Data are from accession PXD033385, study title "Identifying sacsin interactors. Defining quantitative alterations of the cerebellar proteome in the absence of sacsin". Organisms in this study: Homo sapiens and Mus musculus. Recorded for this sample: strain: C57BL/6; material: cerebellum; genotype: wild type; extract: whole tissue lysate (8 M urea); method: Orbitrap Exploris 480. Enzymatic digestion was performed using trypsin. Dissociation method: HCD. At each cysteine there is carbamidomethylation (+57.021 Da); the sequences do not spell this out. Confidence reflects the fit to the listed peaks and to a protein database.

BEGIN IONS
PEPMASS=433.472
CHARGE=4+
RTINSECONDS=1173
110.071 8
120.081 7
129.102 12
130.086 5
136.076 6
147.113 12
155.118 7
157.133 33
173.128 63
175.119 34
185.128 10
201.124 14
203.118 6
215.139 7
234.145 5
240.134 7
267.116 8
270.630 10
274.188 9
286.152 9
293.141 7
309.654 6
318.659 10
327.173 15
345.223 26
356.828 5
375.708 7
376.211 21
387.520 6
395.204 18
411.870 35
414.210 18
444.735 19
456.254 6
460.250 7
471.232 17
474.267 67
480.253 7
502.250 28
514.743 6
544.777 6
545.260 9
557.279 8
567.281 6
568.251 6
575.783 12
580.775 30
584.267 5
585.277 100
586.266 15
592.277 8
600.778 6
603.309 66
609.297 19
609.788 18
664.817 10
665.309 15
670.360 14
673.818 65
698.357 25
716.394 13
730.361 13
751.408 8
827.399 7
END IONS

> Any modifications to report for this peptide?
None to report.

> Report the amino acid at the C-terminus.
Lysine, i.e. K.

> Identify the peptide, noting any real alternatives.
SLALEEEQRQDREK
Estimated probability: 0.99
Lower-ranked matches: nothing close

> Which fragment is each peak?
129.102	y(1)-H2O
130.086	y(1)-NH3
147.113	y(1)
173.128	a(2)
201.124	b(2)
414.210	internal EQR
480.253	y(7) 2+
544.777	y(8) 2+
600.778	y(9)-NH3 2+
609.297	y(9) 2+
664.817	y(10)-H2O 2+
665.309	y(10)-NH3 2+
673.818	y(10) 2+
730.361	y(11) 2+